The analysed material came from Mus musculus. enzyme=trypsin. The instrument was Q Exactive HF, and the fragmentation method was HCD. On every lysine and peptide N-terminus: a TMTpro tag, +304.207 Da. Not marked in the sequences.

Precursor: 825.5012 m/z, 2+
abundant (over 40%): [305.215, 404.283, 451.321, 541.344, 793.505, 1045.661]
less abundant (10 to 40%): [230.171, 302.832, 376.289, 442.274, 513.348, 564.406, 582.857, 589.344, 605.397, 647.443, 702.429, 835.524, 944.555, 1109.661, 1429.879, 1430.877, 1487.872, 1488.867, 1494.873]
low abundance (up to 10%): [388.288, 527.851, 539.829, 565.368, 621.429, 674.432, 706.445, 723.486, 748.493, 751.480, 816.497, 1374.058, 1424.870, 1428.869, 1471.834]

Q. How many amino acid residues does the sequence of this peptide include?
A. A total of 9 residues.

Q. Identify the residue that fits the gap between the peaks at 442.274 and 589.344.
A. The spacing of 147.070 matches phenylalanine (F), whose residue mass is 147.068.

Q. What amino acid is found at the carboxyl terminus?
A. Lysine, symbol K.

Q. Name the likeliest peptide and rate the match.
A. HFLIETGPK - 99%

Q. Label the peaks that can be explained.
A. 305.215 tag ion; 442.274 b(1); 451.321 y(1); 589.344 b(2); 605.397 y(3); 674.432 a(3); 702.429 b(3); 706.445 y(4); 816.497 p-H2O^2; 944.555 b(5)